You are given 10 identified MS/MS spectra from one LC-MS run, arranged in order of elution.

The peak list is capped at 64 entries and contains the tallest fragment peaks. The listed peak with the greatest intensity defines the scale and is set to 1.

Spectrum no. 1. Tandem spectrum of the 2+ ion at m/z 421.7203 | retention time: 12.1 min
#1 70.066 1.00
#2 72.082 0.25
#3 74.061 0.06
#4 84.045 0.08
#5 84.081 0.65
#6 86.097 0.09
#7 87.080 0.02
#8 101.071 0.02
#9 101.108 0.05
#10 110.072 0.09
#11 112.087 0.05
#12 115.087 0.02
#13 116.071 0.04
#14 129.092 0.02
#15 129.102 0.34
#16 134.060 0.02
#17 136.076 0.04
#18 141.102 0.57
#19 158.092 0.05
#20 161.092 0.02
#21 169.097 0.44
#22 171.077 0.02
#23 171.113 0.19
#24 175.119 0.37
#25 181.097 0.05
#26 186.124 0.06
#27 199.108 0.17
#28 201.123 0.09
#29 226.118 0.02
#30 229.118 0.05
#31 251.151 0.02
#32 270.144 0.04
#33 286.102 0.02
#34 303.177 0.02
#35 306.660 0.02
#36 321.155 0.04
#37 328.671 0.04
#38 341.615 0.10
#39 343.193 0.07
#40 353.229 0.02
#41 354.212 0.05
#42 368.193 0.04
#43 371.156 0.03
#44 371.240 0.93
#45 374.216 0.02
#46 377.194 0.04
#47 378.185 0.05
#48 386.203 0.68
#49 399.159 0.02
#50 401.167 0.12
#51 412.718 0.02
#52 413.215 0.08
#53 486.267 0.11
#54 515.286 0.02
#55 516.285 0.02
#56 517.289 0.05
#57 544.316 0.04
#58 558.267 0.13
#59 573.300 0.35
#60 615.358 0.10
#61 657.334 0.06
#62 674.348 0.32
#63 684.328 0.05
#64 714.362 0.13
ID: APTSDPVR
Match confidence: 99%
Alternatives: none
Chemical formula: C35H59N11O13
Matched intensity: 68%
Backbone bonds with an ion: 6 of 7
Organism: Frankia alni
Residues the ladder does not order: P6-V7
Fragment ions:
- 175.119: y1
- 371.240: y3
- 486.267: y4
- 573.300: y5
- 674.348: y6
- 386.203: y7++
- 169.097: b2
- 270.144: b3
- 158.092: y1-NH3
- 353.229: y3-H2O
- 354.212: y3-NH3
- 328.671: y6-H2O++
- 377.194: y7-H2O++
- 141.102: a2
- 412.718: prec-H2O++
- 171.113: int(PT-CO)
- 181.097: int(PT-H2O)
- 199.108: int(PT)
- 401.167: int(PTSD)
- 70.066: imm. P
- 72.082: imm. V
- 74.061: imm. T
- 112.087: imm. R-NH3

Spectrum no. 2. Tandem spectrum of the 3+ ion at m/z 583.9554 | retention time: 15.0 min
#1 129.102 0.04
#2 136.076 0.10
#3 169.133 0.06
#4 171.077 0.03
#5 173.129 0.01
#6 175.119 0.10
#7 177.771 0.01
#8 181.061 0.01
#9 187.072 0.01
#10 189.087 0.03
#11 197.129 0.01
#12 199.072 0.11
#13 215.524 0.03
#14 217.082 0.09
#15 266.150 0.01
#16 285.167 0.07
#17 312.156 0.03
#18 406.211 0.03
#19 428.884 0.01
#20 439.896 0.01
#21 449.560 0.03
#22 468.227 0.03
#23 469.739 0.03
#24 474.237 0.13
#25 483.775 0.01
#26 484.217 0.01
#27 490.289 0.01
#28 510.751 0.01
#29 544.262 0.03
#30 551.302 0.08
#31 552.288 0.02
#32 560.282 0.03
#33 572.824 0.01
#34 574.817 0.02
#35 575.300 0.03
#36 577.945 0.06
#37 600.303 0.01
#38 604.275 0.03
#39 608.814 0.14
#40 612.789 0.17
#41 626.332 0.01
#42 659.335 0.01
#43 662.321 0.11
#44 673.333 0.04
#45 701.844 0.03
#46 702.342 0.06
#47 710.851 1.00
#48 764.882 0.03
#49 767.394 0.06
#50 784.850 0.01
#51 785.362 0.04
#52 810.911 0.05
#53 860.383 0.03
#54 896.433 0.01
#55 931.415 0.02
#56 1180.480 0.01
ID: ESIPVHRAPARTDDEG
Match confidence: 99%
Alternatives: none
Chemical formula: C72H116N24O27
Matched intensity: 65%
Backbone bonds with an ion: 8 of 15
Organism: Frankia alni
Residues the ladder does not order: P9-G16
Fragment ions:
- 860.383: y8
- 931.415: y9
- 544.262: y10++
- 612.789: y11++
- 662.321: y12++
- 710.851: y13++
- 474.237: y13+++
- 767.394: y14++
- 810.911: y15++
- 217.082: b2
- 187.072: y2-H2O
- 604.275: y11-NH3++
- 701.844: y13-H2O++
- 702.342: y13-NH3++
- 199.072: b2-H2O
- 312.156: b3-H2O
- 764.882: b14-NH3++
- 189.087: a2
- 169.133: int(PV-CO)
- 197.129: int(PV)
- 490.289: int(PVHR)

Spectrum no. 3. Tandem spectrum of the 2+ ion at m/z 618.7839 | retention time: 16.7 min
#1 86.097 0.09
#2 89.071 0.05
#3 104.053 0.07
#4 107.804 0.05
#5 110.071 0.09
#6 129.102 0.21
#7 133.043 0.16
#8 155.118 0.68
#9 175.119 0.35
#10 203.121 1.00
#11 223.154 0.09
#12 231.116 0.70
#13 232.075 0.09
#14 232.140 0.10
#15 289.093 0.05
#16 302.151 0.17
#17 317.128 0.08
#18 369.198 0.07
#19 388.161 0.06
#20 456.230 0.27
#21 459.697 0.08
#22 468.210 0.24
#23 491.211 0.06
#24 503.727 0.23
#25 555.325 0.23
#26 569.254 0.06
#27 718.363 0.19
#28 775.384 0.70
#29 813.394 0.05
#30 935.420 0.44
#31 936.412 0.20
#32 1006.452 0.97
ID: VMAC(cam)GVYSHGR
Match confidence: 99%
Alternatives: none
Chemical formula: C51H81N17O15S2
Matched intensity: 78%
Backbone bonds with an ion: 9 of 10
Organism: Frankia alni
Residues the ladder does not order: V6-Y7
Fragment ions:
- 175.119: y1
- 232.140: y2
- 369.198: y3
- 456.230: y4
- 718.363: y6
- 775.384: y7
- 935.420: y8
- 468.210: y8++
- 1006.452: y9
- 503.727: y9++
- 569.254: y10++
- 231.116: b2
- 302.151: b3
- 459.697: y8-NH3++
- 203.121: a2
- 232.075: int(AC(cam))
- 317.128: int(C(cam)GV)
- 388.161: int(YSH)
- 104.053: imm. M
- 110.071: imm. H
- 133.043: imm. C(cam)

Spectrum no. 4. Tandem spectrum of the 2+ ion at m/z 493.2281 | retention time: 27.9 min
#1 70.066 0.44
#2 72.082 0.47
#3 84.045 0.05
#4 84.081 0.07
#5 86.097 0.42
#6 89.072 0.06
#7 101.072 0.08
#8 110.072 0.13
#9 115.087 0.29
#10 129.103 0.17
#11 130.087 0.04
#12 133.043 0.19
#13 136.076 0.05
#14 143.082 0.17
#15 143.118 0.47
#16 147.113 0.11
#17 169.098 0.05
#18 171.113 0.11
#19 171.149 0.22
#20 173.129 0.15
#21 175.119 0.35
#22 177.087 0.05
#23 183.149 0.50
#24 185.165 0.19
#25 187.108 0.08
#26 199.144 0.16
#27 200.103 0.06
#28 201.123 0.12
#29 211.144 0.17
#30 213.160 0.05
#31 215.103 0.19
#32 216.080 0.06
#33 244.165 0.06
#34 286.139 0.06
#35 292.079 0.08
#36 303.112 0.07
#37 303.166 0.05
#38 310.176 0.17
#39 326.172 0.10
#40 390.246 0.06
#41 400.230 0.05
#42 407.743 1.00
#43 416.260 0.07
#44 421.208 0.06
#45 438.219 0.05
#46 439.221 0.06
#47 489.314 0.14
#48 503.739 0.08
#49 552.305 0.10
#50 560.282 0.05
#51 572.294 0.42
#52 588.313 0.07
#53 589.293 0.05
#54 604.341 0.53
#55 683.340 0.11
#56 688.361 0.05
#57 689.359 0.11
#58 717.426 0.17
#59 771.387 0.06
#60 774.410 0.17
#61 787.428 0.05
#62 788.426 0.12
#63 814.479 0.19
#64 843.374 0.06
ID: AAC(cam)MIEYK
Match confidence: 99%
Alternatives: none
Chemical formula: C42H68N10O13S2
Matched intensity: 22%
Backbone bonds with an ion: 6 of 7
Organism: Frankia alni
Residues the ladder does not order: none
Fragment ions:
- 147.113: y1
- 310.176: y2
- 439.221: y3
- 552.305: y4
- 683.340: y5
- 843.374: y6
- 143.082: b2
- 303.112: b3
- 129.103: y1-H2O
- 130.087: y1-NH3
- 421.208: y3-H2O
- 115.087: a2
- 84.045: imm. E-H2O
- 84.081: imm. K-NH3
- 86.097: imm. L/I
- 133.043: imm. C(cam)
- 136.076: imm. Y
Apparently also in the isolation window: GLPIDVSKR/2 at m/z 492.80, with b2 171.113, y1 175.119, y3 390.246, y4 489.314, y5 604.341, y6 717.426, y7 814.479

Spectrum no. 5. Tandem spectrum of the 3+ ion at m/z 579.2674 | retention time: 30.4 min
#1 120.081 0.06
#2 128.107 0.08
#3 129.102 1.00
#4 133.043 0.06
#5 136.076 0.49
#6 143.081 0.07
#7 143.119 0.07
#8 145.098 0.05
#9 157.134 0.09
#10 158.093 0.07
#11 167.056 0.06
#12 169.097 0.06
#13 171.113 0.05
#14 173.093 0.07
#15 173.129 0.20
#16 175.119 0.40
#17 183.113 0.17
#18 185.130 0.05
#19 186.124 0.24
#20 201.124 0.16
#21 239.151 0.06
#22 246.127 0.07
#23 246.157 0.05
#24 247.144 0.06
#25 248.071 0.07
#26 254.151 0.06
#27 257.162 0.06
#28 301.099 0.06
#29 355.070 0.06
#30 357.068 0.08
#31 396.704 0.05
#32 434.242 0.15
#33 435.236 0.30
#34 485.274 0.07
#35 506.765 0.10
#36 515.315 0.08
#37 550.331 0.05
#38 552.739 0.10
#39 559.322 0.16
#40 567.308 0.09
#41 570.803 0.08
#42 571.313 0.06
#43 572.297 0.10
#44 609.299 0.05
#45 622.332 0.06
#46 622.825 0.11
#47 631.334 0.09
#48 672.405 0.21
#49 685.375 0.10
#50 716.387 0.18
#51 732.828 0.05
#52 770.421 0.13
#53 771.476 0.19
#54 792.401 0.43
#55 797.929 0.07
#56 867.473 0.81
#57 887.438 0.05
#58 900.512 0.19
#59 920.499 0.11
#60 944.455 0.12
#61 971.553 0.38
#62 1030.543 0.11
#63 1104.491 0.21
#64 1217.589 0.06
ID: VTASC(cam)IC(cam)GSDLHPYR
Match confidence: 99%
Alternatives: none
Chemical formula: C72H114N22O24S2
Matched intensity: 30%
Backbone bonds with an ion: 10 of 14
Organism: Frankia alni
Residues the ladder does not order: V1-T2, S4-C5, S9-D10, P13-Y14
Fragment ions:
- 175.119: y1
- 435.236: y3
- 572.297: y4
- 685.375: y5
- 887.438: y7
- 944.455: y8
- 1104.491: y9
- 552.739: y9++
- 1217.589: y10
- 609.299: y10++
- 732.828: y12++
- 201.124: b2
- 158.093: y1-NH3
- 183.113: b2-H2O
- 254.151: b3-H2O
- 173.129: a2
- 133.043: imm. C(cam)
- 136.076: imm. Y

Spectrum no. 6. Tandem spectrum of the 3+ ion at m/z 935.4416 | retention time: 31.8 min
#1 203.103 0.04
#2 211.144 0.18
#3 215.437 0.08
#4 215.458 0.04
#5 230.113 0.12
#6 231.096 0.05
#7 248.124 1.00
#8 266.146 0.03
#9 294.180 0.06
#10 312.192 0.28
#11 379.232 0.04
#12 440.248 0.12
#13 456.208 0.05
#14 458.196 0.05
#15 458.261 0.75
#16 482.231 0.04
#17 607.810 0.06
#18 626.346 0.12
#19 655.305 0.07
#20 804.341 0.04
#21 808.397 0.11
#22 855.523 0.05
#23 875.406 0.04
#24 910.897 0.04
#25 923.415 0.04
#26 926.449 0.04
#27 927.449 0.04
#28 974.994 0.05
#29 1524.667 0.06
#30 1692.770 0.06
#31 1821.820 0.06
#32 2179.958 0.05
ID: TTSTTNTTDTTQRDPAGAAATDPAPITQ
Match confidence: 90%
Alternatives: none
Chemical formula: C113H186N34O49
Matched intensity: 76%
Backbone bonds with an ion: 7 of 27
Organism: Frankia alni
Residues the ladder does not order: S3-D14, P15-A16, A18-D22, P23-A24, P25-I26, T27-Q28
Fragment ions:
- 248.124: y2
- 458.261: y4
- 626.346: y6
- 203.103: b2
- 1524.667: b14
- 1692.770: b16
- 875.406: b17++
- 230.113: y2-H2O
- 231.096: y2-NH3
- 440.248: y4-H2O
- 211.144: int(PI)
- 294.180: int(PIT-H2O)
- 312.192: int(PIT)
- 379.232: int(PAPI)

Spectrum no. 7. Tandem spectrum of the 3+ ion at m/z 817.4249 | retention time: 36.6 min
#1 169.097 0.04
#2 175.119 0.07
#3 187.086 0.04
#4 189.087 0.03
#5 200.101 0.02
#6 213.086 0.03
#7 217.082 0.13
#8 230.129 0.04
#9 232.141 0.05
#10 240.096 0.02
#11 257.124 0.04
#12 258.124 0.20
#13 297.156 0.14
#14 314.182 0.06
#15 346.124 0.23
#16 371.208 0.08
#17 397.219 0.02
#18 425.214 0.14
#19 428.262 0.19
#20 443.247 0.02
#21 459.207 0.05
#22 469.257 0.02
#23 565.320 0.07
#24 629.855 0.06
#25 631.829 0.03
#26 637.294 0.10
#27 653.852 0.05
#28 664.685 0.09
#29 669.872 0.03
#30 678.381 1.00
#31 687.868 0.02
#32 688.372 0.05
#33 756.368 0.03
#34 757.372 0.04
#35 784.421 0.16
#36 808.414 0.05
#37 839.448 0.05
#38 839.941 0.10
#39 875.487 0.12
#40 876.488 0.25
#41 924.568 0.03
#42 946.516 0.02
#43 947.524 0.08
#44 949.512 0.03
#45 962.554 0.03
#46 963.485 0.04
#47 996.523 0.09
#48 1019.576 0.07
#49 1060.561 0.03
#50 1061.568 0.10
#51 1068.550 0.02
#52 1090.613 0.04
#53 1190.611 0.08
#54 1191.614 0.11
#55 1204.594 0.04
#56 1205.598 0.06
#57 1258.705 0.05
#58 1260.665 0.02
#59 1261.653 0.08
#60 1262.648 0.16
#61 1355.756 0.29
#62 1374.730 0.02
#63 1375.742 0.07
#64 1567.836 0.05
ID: TDELPAQQPDPPAAGPHNVQVLR
Match confidence: 90%
Alternatives: none
Chemical formula: C106H168N32O35
Matched intensity: 55%
Backbone bonds with an ion: 10 of 22
Organism: Frankia alni
Residues the ladder does not order: T1-D2, P5-Q8, P9-D10, P12-A13, P16-L22
Fragment ions:
- 175.119: y1
- 962.554: y8
- 1019.576: y9
- 1090.613: y10
- 1258.705: y12
- 629.855: y12++
- 1355.756: y13
- 678.381: y13++
- 1567.836: y15
- 784.421: y15++
- 996.523: y19++
- 217.082: b2
- 346.124: b3
- 459.207: b4
- 669.872: y13-NH3++
- 839.448: y16-H2O++
- 839.941: y16-NH3++
- 189.087: a2
- 169.097: int(PA)
- 200.101: int(AQ)
- 213.086: int(PD)
- 257.124: int(QQ)
- 297.156: int(PAQ)
- 425.214: int(PAQQ)
- 637.294: int(PAQQPD)
Apparently also in the isolation window: AWLAENAPNVHPVGR/2 at m/z 815.93, with y2 232.141, b2 258.124, b3 371.208, y4 428.262, y5 565.320, b7 756.368, y8 875.487, y9 946.516, y10 1060.561

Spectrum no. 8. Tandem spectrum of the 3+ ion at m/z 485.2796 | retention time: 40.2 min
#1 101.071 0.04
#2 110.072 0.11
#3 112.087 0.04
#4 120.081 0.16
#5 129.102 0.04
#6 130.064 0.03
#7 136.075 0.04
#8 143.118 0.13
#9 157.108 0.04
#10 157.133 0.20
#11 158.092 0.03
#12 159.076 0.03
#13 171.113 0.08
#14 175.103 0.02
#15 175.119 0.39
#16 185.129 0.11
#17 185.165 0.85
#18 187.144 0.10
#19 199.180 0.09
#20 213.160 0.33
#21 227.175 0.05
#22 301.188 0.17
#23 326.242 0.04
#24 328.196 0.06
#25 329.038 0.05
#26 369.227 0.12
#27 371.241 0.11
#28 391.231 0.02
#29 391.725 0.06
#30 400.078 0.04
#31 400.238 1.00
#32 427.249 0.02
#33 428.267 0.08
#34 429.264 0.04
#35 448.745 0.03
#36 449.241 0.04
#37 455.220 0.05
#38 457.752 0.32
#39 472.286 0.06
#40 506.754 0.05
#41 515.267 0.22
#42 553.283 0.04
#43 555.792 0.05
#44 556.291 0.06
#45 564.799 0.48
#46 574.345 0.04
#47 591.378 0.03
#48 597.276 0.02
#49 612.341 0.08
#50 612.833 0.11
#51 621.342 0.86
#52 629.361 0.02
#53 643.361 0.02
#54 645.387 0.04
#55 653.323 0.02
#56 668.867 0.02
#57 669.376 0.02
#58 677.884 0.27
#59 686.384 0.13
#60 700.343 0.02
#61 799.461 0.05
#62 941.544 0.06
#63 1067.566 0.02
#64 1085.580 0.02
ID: VLIVDDHALFRR
Match confidence: 99%
Alternatives: none
Chemical formula: C66H108N20O17
Matched intensity: 78%
Backbone bonds with an ion: 8 of 11
Organism: Frankia alni
Residues the ladder does not order: H7-A8, L9-R11
Fragment ions:
- 175.119: y1
- 591.378: y4
- 400.238: y6++
- 457.752: y7++
- 515.267: y8++
- 564.799: y9++
- 621.342: y10++
- 677.884: y11++
- 213.160: b2
- 326.242: b3
- 157.108: y1-H2O
- 158.092: y1-NH3
- 574.345: y4-NH3
- 645.387: y5-NH3
- 391.725: y6-NH3++
- 448.745: y7-H2O++
- 449.241: y7-NH3++
- 506.754: y8-NH3++
- 555.792: y9-H2O++
- 556.291: y9-NH3++
- 612.341: y10-H2O++
- 612.833: y10-NH3++
- 669.376: y11-NH3++
- 185.165: a2
- 157.133: int(AL-CO)
- 185.129: int(AL)
- 199.180: int(LI-CO)
- 227.175: int(LI)
- 110.072: imm. H
- 112.087: imm. R-NH3
- 120.081: imm. F

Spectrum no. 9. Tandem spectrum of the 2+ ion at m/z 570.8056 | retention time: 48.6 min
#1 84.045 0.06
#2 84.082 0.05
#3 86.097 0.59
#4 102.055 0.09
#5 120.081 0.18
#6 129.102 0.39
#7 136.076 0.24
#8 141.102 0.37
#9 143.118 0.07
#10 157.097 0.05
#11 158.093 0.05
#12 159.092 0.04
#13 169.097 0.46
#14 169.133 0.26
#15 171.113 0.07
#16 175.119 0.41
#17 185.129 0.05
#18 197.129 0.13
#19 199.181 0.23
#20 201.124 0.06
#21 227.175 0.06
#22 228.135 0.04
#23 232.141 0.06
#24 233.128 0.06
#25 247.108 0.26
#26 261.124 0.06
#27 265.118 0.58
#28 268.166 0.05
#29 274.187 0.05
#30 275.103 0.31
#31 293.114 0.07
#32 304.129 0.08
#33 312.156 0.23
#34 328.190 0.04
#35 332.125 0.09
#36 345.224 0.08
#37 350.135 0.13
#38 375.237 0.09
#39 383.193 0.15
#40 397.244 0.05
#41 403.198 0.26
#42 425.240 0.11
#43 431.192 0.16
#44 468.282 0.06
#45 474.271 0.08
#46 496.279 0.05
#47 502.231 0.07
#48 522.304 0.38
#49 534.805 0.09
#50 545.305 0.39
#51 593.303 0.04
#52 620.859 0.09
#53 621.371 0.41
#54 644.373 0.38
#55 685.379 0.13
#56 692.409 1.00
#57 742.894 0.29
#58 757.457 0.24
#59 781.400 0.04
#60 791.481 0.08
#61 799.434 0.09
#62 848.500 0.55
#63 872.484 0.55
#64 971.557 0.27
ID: EYGVAVFTVR
Match confidence: 99%
Alternatives: none
Chemical formula: C53H81N13O15
Matched intensity: 47%
Backbone bonds with an ion: 8 of 9
Organism: Frankia alni
Residues the ladder does not order: E1-Y2
Fragment ions:
- 175.119: y1
- 274.187: y2
- 375.237: y3
- 522.304: y4
- 621.371: y5
- 692.409: y6
- 791.481: y7
- 848.500: y8
- 293.114: b2
- 350.135: b3
- 158.093: y1-NH3
- 275.103: b2-H2O
- 332.125: b3-H2O
- 431.192: b4-H2O
- 502.231: b5-H2O
- 102.055: a1
- 265.118: a2
- 129.102: int(GV-CO)
- 143.118: int(VA-CO)
- 157.097: int(GV)
- 171.113: int(VA)
- 201.124: int(TV)
- 228.135: int(GVA)
- 84.045: imm. E-H2O
- 120.081: imm. F
- 136.076: imm. Y
Apparently also in the isolation window: APVDLVAEVAR/2 at m/z 570.32, with b2 169.097, b3 268.166, y3 345.224, b4 383.193, y4 474.271, b5 496.279, y5 545.305, y6 644.373, y7 757.457, y8 872.484, y9 971.557

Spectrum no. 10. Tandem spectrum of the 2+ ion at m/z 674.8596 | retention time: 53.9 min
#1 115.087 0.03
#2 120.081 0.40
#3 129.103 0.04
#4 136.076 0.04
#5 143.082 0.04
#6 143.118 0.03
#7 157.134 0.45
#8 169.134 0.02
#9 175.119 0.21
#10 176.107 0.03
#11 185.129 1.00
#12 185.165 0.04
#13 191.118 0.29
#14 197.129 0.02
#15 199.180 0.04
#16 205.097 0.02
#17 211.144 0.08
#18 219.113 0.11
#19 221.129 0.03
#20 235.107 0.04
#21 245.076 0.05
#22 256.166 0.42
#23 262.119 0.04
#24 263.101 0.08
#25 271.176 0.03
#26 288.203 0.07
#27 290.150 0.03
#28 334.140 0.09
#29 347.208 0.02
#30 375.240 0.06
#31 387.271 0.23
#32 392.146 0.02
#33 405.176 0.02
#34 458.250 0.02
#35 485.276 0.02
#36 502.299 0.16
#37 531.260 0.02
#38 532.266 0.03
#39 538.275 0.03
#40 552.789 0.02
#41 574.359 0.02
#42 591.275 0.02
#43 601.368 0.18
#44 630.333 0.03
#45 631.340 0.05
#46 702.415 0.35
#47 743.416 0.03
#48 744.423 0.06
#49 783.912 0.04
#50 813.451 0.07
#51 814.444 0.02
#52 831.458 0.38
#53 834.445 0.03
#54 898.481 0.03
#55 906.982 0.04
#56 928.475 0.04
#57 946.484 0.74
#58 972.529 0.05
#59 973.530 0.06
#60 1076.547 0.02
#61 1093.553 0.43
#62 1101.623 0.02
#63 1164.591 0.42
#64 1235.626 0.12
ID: LAAFDETVDVLR
Match confidence: 99%
Alternatives: none
Chemical formula: C60H97N15O20
Matched intensity: 85%
Backbone bonds with an ion: 11 of 11
Organism: Frankia alni
Residues the ladder does not order: none
Fragment ions:
- 175.119: y1
- 288.203: y2
- 387.271: y3
- 502.299: y4
- 601.368: y5
- 702.415: y6
- 831.458: y7
- 946.484: y8
- 1093.553: y9
- 1164.591: y10
- 1235.626: y11
- 185.129: b2
- 256.166: b3
- 271.176: y2-NH3
- 485.276: y4-NH3
- 813.451: y7-H2O
- 928.475: y8-H2O
- 538.275: y9-H2O++
- 157.134: a2
- 115.087: int(AA-CO)
- 143.082: int(AA)
- 191.118: int(AF-CO)
- 219.113: int(AF)
- 235.107: int(FD-CO)
- 245.076: int(DE)
- 263.101: int(FD)
- 290.150: int(AAF)
- 334.140: int(AFD)
- 392.146: int(FDE)
- 405.176: int(AAFD)
- 120.081: imm. F

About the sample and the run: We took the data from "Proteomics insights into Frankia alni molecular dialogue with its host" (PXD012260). Sample species: Frankia alni ACN14a. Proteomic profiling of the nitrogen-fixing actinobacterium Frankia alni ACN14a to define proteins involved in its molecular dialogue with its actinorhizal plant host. Sample details: strain: ACN14a. The proteins were cleaved with trypsin. Tandem mass spectra were obtained on Q Exactive.